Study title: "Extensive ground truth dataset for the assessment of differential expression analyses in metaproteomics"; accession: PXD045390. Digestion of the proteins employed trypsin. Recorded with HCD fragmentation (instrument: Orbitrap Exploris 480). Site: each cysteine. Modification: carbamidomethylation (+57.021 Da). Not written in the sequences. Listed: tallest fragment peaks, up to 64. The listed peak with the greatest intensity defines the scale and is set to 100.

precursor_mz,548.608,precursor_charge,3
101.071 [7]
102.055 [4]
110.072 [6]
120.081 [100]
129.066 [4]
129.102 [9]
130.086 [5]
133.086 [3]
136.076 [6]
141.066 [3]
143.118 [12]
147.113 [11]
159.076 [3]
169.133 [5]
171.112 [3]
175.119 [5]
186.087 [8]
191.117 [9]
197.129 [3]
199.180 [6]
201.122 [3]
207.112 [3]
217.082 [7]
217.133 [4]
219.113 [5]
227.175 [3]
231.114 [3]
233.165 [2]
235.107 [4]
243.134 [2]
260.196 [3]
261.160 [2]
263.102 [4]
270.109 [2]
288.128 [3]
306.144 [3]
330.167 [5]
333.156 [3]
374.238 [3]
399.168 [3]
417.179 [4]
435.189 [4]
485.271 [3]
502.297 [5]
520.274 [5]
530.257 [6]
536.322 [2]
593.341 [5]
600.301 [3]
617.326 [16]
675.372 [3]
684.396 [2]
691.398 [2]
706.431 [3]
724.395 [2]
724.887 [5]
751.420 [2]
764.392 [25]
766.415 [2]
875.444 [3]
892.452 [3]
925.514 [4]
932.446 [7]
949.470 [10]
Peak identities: y1 at 147.113 | y2 at 260.196 | y3 at 374.238 | y4 at 502.297 | y5 at 617.326 | y6 at 764.392 | y7 at 892.452 | y8 at 949.470 | b2 at 219.113 | b3 at 306.144 | b4 at 435.189 | y1-H2O at 129.102 | y1-NH3 at 130.086 | y4-NH3 at 485.271 | y5-NH3 at 600.301 | y8-NH3 at 932.446 | b4-H2O at 417.179 | b5-H2O at 530.257 | a2 at 191.117 | internal AS-H2O at 141.066 | internal AS at 159.076 | internal GQ at 186.087 | internal SE at 217.082 | internal LF-CO at 233.165 | internal FD-CO at 235.107 | internal EL at 243.134 | internal LF at 261.160 | internal FD at 263.102 | internal SEL at 330.167 | internal FGQ at 333.156 | imm Q at 101.071 | imm E at 102.055 | imm F at 120.081
Hits:
  FASELFGQFDQNLK | 0.99
Molecular formula: C76H110N18O23; Monoisotopic mass: 1642.7991 Da; Matched intensity: 71%; Bond coverage: 11 of 13; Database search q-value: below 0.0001; Measured neutral mass: 1642.802 Da